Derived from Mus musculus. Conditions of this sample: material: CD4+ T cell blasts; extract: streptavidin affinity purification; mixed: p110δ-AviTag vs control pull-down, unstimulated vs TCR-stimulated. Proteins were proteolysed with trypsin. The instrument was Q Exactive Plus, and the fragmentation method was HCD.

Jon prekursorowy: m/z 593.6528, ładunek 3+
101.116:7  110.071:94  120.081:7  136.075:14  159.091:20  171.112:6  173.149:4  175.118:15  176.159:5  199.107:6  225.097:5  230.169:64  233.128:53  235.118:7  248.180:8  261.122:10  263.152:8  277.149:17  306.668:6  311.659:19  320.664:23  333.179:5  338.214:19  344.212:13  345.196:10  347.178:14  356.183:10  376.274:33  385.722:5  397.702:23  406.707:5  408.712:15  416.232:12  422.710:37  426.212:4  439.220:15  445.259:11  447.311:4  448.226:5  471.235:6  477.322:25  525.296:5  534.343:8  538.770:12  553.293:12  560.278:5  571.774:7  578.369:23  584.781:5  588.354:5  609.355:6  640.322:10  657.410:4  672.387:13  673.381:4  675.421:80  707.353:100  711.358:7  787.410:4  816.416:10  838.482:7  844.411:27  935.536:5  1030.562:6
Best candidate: [TMT6plex]-NTFDHPYPTTK[TMT6plex]
Conf.: 0.99
Matched intensity: 64% | Cleavages seen: 9 of 10 | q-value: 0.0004 | Protein: DDB1- and CUL4-associated factor 7 (Dcaf7, P61963) | Taxon: Mus musculus
Annotated peaks:
mz,ion
707.353,b4
110.071,H immonium
675.421,y4
230.169,cleaved tag
233.128,PY-CO internal
422.710,b5++
376.274,y1
844.411,b5
477.322,y2
578.369,y3
338.214,y4++
136.075,Y immonium
344.212,b1
445.259,b2
261.122,PY internal
816.416,a5
838.482,y5
120.081,F immonium
235.118,HP internal
199.107,PT internal
171.112,PT-CO internal
471.235,b6++
935.536,y6
657.410,y4-H2O